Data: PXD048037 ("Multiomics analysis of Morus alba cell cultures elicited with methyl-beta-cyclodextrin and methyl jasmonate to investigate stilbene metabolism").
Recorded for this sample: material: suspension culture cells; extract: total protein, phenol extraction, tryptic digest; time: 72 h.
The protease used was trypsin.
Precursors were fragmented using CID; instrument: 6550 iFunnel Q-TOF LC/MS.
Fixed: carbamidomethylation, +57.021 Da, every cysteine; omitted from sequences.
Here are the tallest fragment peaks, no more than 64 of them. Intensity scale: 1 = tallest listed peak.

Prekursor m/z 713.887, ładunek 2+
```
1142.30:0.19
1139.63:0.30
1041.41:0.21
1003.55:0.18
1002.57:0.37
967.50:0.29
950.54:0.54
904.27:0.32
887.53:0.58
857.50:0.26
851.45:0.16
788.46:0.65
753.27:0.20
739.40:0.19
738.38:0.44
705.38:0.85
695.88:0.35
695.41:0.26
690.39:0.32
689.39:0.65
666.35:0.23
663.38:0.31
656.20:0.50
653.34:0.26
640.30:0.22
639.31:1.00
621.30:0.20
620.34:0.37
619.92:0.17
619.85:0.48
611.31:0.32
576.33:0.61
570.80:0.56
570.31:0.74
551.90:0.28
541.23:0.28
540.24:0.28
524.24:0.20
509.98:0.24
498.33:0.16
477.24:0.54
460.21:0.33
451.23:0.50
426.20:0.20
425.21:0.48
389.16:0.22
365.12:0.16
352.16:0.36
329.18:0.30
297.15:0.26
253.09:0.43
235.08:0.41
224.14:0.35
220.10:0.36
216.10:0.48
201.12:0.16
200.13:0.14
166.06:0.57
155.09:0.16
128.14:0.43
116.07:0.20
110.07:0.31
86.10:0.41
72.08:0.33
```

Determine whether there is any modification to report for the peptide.
Negative.

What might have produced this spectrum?
STVHDVVLVGGSTR
Confidence: 0.99
Other candidates: none in contention

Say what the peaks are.
639.31 b6; 705.38 precursor-NH3^2; 570.31 y11^2; 788.46 y8; 689.39 y7; 887.53 y9; 477.24 y5; 950.54 b9; 451.23 int VHDV; 425.21 b4; 619.85 y12^2; 738.38 b7; 86.10 L/I immonium; 1002.57 y10; 352.16 int VHD; 72.08 V immonium; 460.21 y5-NH3; 110.07 H immonium; 1139.63 y11; 540.24 b5; 621.30 b6-H2O; 851.45 b8; 201.12 int TV

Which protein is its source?
Heat shock 70 kDa protein (hsp70, A0A0K1P7S8), residues 140 to 153.

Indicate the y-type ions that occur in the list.
y5, y7, y8, y9, y10, y11 and y12.